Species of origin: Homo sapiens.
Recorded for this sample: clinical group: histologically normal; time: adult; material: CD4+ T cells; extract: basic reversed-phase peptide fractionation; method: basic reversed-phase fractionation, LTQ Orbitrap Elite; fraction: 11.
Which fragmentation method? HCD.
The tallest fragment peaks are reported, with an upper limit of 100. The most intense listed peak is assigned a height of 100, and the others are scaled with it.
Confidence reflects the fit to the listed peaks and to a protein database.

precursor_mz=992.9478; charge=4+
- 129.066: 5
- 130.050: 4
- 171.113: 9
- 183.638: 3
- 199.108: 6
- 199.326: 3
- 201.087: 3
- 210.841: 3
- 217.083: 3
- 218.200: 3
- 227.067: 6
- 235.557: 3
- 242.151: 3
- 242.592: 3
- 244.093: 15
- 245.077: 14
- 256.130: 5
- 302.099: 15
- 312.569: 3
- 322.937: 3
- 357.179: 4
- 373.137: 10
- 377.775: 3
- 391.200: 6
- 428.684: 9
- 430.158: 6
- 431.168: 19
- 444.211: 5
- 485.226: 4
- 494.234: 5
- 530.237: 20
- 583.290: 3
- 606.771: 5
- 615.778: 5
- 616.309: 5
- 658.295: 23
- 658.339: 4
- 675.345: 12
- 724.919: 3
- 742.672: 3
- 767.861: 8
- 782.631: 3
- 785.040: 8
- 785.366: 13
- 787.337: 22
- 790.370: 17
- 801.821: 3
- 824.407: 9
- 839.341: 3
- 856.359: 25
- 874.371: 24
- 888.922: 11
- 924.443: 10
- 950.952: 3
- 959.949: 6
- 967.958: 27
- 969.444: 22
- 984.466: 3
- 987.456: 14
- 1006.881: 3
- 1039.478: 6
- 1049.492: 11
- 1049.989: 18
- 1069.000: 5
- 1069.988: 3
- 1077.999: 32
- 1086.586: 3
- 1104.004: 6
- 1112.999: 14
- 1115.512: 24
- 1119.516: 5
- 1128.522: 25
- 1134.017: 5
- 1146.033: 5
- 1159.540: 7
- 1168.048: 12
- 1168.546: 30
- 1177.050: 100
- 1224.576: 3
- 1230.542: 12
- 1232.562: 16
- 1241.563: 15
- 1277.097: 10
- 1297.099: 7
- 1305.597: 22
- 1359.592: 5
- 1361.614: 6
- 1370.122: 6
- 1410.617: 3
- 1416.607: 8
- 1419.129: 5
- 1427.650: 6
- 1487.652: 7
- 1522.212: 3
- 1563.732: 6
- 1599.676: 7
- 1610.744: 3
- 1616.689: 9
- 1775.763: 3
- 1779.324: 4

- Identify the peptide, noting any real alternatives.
  [Carbamyl]-SYHVQESLQDEGAEPTGYSAELSSEGIRDDRNEEK
Est. probability: 0.99
Other possibilities: none

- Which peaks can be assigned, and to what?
  internal GA at 129.066, internal GI at 171.113, internal PT at 199.108, internal AE at 201.087, internal ES at 217.083, internal DE-H2O at 227.067, internal LQ at 242.151, internal QD at 244.093, internal DE at 245.077, internal PTG at 256.130, internal DEG at 302.099, internal VQE at 357.179, internal QDE at 373.137, b7-H2O++ at 428.684, internal QDEG at 430.158, b3 at 431.168, internal VQES at 444.211, b8-H2O++ at 485.226, b8++ at 494.234, b4 at 530.237, b10-H2O++ at 606.771, b10++ at 615.778, y10++ at 616.309, b5 at 658.295, y5 at 675.345, y13++ at 767.861, y21+++ at 785.040, b6 at 787.337, y6 at 790.370, y14++ at 824.407, b7-H2O at 856.359, b7 at 874.371, y15++ at 888.922, y16++ at 924.443, y17++ at 967.958, b8-H2O at 969.444, b8 at 987.456, y18++ at 1049.492, y18++ M+1 at 1049.989, y19-H2O++ at 1069.000, y19++ at 1077.999, b9 at 1115.512, y20-H2O++ at 1119.516, y20++ at 1128.522, y21-H2O++ at 1168.048, y21-NH3++ at 1168.546, y21++ at 1177.050, b10 at 1230.542, y22-H2O++ at 1232.562, y22++ at 1241.563, y23++ at 1277.097, y24-NH3++ at 1297.099, y24++ at 1305.597, b11 at 1359.592, y25-NH3++ at 1361.614, y25++ at 1370.122, b12 at 1416.607, y26-NH3++ at 1419.129, y26++ at 1427.650, b13 at 1487.652, b14-NH3 at 1599.676, b14 at 1616.689

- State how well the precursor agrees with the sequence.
  The theoretical value, m/z 992.9468, yields a relative error of +1.0 ppm.

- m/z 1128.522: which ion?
  The ion at m/z 1128.522 is y20++, corresponding to the last 20 residues (TGYSAELSSEGIRDDRNEEK), charge 2+.

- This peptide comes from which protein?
  Ezrin (EZR, P15311), residues 482 to 516.